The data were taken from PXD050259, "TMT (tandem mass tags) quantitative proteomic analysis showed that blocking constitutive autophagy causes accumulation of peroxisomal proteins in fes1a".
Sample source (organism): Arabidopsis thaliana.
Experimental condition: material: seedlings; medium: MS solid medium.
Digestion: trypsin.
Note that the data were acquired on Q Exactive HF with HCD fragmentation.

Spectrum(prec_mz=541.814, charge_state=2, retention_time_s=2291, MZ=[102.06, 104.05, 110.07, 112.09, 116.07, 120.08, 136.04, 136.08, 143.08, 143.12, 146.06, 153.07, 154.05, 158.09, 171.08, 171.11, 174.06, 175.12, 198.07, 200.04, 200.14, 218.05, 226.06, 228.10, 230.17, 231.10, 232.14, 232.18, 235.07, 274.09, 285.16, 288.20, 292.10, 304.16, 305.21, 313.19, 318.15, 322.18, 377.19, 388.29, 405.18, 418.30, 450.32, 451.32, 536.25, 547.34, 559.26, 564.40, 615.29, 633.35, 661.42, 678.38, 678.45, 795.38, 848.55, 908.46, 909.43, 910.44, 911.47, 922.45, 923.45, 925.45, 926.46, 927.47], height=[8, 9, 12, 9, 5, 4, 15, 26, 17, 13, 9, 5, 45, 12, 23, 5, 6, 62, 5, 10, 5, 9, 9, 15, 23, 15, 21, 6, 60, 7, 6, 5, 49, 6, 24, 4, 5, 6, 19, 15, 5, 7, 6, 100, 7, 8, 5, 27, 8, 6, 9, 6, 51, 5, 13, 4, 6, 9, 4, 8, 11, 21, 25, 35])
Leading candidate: SM(ox)GINLK(tmtpro) - 0.98
Modifications: oxidation on M2 and a TMTpro tag on K7
Molecular formula: C40[13C]7H84N10[15N]2O14S
Bond coverage: 5 of 6
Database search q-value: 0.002
Precursor neutral mass: 1081.613 Da
Order not shown by the fragments: S1-M2
Marked peaks:
Imm-M: 104.05
b2-CH4SO: 171.08
b3-CH4SO: 228.10
b2: 235.07
b3-H2O: 274.09
int(GIN): 285.16
b3: 292.10
tag ion: 305.21
int(M(ox)GI): 318.15
a4: 377.19
b4: 405.18
y1: 451.32
y2: 564.40
y3-NH3: 661.42
y3: 678.45
y5: 848.55